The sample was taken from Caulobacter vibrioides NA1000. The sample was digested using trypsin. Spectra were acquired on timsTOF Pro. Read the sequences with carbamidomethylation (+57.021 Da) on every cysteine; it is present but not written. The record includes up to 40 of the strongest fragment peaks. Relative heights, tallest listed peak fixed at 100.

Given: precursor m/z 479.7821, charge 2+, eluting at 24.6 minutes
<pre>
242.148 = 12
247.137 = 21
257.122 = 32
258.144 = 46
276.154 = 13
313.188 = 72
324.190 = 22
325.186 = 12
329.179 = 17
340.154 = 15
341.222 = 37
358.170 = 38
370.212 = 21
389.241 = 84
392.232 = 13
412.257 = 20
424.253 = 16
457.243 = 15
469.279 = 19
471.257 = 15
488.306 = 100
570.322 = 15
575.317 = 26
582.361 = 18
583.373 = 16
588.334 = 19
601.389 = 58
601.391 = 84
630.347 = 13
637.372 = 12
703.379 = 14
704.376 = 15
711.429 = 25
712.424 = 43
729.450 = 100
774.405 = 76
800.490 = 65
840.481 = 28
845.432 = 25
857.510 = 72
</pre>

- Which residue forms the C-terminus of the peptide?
  Lysine, i.e. K.

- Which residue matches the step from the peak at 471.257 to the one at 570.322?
  Here the gap is 99.065, a match for valine (V) with its residue mass of 99.068.

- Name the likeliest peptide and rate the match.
  TGAQIVIEK
Reliability: very strong

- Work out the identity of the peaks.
  276.15	y2
389.24	y3
488.31	y4
601.39	y5
729.45	y6
800.49	y7
857.51	y8
358.17	b4
471.26	b5
570.32	b6
258.14	y2-H2O
583.37	y5-H2O
711.43	y6-H2O
712.42	y6-NH3
392.23	y7-NH3^2+
840.48	y8-NH3
242.15	QI internal
257.12	GAQ internal
313.19	AQI internal
412.26	AQIV internal

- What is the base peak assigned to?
  m/z 488.306 is assigned as y4, that is, the last 4 residues (VIEK), charge 1+.